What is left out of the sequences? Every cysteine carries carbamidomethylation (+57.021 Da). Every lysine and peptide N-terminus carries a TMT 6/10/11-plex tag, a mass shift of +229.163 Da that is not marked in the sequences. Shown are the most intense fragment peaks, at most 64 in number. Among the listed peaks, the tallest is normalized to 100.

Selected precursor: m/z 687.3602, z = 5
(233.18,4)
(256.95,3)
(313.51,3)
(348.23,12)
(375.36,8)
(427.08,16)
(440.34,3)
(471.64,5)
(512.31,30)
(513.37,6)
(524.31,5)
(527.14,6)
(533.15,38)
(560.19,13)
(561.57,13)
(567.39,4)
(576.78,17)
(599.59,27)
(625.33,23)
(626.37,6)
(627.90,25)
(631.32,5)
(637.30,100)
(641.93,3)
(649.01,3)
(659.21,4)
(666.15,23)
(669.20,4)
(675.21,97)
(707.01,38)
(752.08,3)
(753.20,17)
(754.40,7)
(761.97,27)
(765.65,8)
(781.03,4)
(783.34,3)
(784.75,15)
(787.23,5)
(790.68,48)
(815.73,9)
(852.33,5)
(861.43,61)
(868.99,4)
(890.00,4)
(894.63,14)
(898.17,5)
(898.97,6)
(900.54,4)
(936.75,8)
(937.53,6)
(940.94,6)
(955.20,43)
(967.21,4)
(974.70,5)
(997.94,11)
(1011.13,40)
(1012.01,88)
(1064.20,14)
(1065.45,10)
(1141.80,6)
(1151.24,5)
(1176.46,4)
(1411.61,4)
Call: RPEIPTEQSREENLIPYSPDVQIHAER [very high]
Modified residues: only the fixed ones
Molecular formula: C146[13C]4H239N42[15N]O49
Theoretical neutral mass: 3431.7636 Da
Precursor mass error: +0.3 ppm
Explained intensity: 56%
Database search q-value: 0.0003
Source protein: ER membrane protein complex subunit 1 (EMC1, Q8N766)
Neutral mass: 3431.765 Da
Matched peaks:
(233.18,4) <n/a>
(256.95,3) <n/a>
(313.51,3) <n/a>
(348.23,12) <n/a>
(375.36,8) <n/a>
(427.08,16) <y7^2+>
(440.34,3) <n/a>
(471.64,5) <n/a>
(512.31,30) <y4>
(513.37,6) <y4 iso1>
(524.31,5) <n/a>
(527.14,6) <n/a>
(533.15,38) <y9^2+>
(560.19,13) <n/a>
(561.57,13) <n/a>
(567.39,4) <n/a>
(576.78,17) <y10^2+>
(599.59,27) <b13^3+>
(625.33,23) <y5>
(626.37,6) <y5 iso1>
(627.90,25) <y16^3+>
(631.32,5) <n/a>
(637.30,100) <b14^3+>
(641.93,3) <n/a>
(649.01,3) <n/a>
(659.21,4) <n/a>
(666.15,23) <n/a>
(669.20,4) <n/a>
(675.21,97) <n/a>
(707.01,38) <n/a>
(752.08,3) <n/a>
(753.20,17) <y6>
(754.40,7) <n/a>
(761.97,27) <n/a>
(765.65,8) <n/a>
(781.03,4) <n/a>
(783.34,3) <n/a>
(784.75,15) <n/a>
(787.23,5) <n/a>
(790.68,48) <b18^3+>
(815.73,9) <n/a>
(852.33,5) <y7>
(861.43,61) <b20^3+>
(868.99,4) <n/a>
(890.00,4) <n/a>
(894.63,14) <n/a>
(898.17,5) <n/a>
(898.97,6) <n/a>
(900.54,4) <n/a>
(936.75,8) <n/a>
(937.53,6) <n/a>
(940.94,6) <y16^2+>
(955.20,43) <b14^2+>
(967.21,4) <y8>
(974.70,5) <n/a>
(997.94,11) <n/a>
(1011.13,40) <n/a>
(1012.01,88) <b15^2+>
(1064.20,14) <y9>
(1065.45,10) <n/a>
(1141.80,6) <b17^2+>
(1151.24,5) <n/a>
(1176.46,4) <n/a>
(1411.61,4) <y12>

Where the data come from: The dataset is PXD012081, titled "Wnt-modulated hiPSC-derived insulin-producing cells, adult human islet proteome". The sample is from Homo sapiens. Sample conditions: run type: fraction series; material: hiPSC-derived pancreatic endocrine cells and adult pancreatic islets (mixed in TMT pool); extract: basic pH reversed-phase peptide fraction. Proteins were digested with trypsin. MS/MS on Orbitrap Fusion, fragmentation by CID. Fragment m/z values are accurate only to about 0.5.